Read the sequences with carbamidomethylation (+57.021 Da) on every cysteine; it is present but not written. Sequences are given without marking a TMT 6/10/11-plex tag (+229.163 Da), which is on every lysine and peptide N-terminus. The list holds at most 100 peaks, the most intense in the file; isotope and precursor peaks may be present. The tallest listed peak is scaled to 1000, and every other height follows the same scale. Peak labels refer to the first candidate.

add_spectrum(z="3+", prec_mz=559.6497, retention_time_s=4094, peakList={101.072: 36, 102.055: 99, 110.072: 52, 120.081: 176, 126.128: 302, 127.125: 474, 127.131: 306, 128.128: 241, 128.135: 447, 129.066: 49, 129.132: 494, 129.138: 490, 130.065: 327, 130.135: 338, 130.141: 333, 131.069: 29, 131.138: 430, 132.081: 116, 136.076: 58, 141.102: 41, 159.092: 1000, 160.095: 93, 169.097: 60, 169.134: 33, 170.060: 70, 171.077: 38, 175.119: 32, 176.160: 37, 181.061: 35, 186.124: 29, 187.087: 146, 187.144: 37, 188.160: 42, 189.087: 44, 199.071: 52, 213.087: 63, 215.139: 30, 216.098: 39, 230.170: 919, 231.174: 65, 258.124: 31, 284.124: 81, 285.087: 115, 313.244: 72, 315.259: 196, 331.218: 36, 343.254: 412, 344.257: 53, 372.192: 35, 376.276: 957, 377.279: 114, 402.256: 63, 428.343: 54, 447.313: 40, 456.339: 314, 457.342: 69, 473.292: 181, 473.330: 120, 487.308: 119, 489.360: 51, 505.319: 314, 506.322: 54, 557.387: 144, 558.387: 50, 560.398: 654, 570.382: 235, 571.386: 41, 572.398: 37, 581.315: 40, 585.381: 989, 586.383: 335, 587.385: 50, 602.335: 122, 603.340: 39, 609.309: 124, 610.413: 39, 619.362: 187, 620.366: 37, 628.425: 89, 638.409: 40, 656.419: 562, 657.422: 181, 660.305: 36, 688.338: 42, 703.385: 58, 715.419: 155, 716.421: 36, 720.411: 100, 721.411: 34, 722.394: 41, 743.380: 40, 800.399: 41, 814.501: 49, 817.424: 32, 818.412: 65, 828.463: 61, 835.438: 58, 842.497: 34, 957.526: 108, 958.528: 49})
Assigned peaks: 376.28 y1; 505.32 y2; 619.36 y3; 720.41 y4; 835.44 y5; 343.25 b1; 456.34 b2; 585.38 b3; 656.42 b4; 842.50 b5; 957.53 b6; 487.31 y2-H2O; 602.34 y3-NH3; 703.39 y4-NH3; 817.42 y5-H2O; 818.41 y5-NH3; 638.41 b4-H2O; 315.26 a1; 428.34 a2; 557.39 a3; 628.43 a4; 814.50 a5; 216.10 internal TN; 258.12 internal AW; 102.06 imm E; 159.09 imm W; 230.17 intact tag; 126.13 reporter ion; 127.13 reporter ion; 127.13 reporter ion; 128.13 reporter ion; 128.14 reporter ion; 129.13 reporter ion; 129.14 reporter ion; 130.14 reporter ion; 130.14 reporter ion; 131.14 reporter ion; 160.10 imm W M+1; 231.17 intact tag M+1; 344.26 b1 M+1; 377.28 y1 M+1; 457.34 b2 M+1; 506.32 y2 M+1; 558.39 a3 M+1; 586.38 b3 M+1; 587.39 b3 M+2; 603.34 y3-NH3 M+1; 620.37 y3 M+1; 657.42 b4 M+1; 721.41 y4 M+1; 958.53 b6 M+1
Candidate sequences: {"ILEAWDTNEK": "99%"}
Formula: C70[13C]8H123N15[15N]2O23; Matched intensity: 75%; Neutral mass: 1675.927 Da; Order taken from the database: none

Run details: Sampled organism(s): Mus musculus. Recorded for this sample: material: skeletal muscle. Digestion was done with trypsin. The data come from Q Exactive HF.